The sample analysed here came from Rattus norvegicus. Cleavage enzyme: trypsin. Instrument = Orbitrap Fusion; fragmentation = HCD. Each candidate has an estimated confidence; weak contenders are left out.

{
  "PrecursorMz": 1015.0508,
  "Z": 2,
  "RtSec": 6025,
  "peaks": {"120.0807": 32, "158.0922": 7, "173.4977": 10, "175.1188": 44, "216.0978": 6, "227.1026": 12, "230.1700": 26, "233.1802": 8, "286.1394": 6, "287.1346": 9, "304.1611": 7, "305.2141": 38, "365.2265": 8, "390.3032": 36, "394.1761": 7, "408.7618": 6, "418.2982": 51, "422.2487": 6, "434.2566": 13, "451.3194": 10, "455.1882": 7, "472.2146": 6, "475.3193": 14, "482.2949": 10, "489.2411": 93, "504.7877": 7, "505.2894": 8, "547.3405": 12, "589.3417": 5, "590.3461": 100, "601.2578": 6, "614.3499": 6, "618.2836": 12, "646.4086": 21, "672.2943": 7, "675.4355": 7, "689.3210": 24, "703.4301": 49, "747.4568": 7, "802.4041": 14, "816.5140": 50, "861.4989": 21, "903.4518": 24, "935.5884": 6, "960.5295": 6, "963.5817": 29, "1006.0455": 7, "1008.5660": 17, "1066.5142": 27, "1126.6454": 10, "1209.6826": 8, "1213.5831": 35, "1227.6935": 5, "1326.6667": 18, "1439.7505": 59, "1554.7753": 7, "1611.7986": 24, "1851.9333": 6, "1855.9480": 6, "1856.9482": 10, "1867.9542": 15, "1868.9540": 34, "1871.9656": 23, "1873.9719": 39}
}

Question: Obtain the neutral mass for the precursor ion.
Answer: 2028.087 Da [(m/z − 1.00728) × 2].

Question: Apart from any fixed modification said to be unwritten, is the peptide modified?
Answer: Yes. To report: a TMTpro tag on the N-terminus.

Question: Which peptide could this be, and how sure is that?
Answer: [TMTpro]-LGDLLFYTIAEGQER
How sure: 99%
Other candidates: none close

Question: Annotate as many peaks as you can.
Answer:
m/z 120.08: imm F
m/z 158.09: y1-NH3
m/z 175.12: y1
m/z 286.14: int GDL
m/z 287.13: y2-NH3
m/z 304.16: y2
m/z 305.21: whole tag
m/z 390.30: a1
m/z 418.30: b1
m/z 472.21: y4-NH3
m/z 475.32: b2
m/z 489.24: y4
m/z 590.35: b3
m/z 601.26: y5-NH3
m/z 618.28: y5
m/z 672.29: y6-NH3
m/z 675.44: a4
m/z 689.32: y6
m/z 703.43: b4
m/z 802.40: y7
m/z 816.51: b5
m/z 903.45: y8
m/z 935.59: a6
m/z 963.58: b6
m/z 1006.05: prec-H2O++
m/z 1066.51: y9
m/z 1126.65: b7
m/z 1209.68: b8-H2O
m/z 1213.58: y10
m/z 1227.69: b8
m/z 1326.67: y11
m/z 1439.75: y12
m/z 1554.78: y13
m/z 1611.80: y14

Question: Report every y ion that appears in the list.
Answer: y1, y2, y4, y5, y6, y7, y8, y9, y10, y11, y12, y13 and y14.

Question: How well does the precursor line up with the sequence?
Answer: Taking 1015.0499 as the calculated m/z, the error equals +0.9 ppm.

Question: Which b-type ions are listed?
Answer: b1, b2, b3, b4, b5, b6, b7 and b8.

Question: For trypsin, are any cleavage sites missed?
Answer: There are none.